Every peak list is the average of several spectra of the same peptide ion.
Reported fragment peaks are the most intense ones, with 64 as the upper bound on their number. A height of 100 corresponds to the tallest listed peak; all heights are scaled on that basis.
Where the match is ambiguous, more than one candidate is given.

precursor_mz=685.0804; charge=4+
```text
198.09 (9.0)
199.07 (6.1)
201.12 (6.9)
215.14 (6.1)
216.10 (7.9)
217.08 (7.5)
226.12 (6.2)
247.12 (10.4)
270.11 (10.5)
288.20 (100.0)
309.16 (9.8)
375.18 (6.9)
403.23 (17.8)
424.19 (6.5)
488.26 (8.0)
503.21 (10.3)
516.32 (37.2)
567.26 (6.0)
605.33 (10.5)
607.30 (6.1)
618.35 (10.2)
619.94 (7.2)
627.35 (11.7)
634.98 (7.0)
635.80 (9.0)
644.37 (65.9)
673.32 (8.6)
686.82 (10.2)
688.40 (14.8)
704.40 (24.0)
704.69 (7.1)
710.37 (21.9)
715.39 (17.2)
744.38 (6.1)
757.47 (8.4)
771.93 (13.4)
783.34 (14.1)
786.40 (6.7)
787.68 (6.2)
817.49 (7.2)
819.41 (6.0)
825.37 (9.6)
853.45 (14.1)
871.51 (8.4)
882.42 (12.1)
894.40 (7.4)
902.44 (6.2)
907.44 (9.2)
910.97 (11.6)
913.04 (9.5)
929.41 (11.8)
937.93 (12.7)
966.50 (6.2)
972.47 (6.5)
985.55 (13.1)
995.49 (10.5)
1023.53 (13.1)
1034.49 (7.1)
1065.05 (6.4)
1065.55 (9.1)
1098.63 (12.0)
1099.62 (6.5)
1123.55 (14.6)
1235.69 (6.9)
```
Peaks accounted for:
ion	m/z
y2	288.20
y3	403.23
y4	516.32
y5	644.37
y6	757.47
y7	871.51
y8	985.55
y9	1098.63
y10	1235.69
y10(2+)	618.35
y12(2+)	715.39
y13(2+)	771.93
y14(2+)	853.45
y15(2+)	910.97
y17(2+)	1023.53
b2	217.08
y5-NH3	627.35
y16-NH3(2+)	966.50
y18-H2O(2+)	1065.05
y18-NH3(2+)	1065.55
b2-H2O	199.07
int(PQ)	226.12
y9 isotope	1099.62
Interpretation: [+58.0055]-ASENMTPQDYIGHHLNNLQLDLR, probability 99%
Modifications: carboxymethylation on the N-terminus | Calculated monoisotopic mass: 2736.2926 Da | Bonds covered: 15 of 22 | Protein: ATP synthase subunit a (atpB, P0AB98) | Location: 2-24 | Organism: Escherichia coli

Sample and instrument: The sample material stems from Escherichia coli. The method of fragmentation was HCD.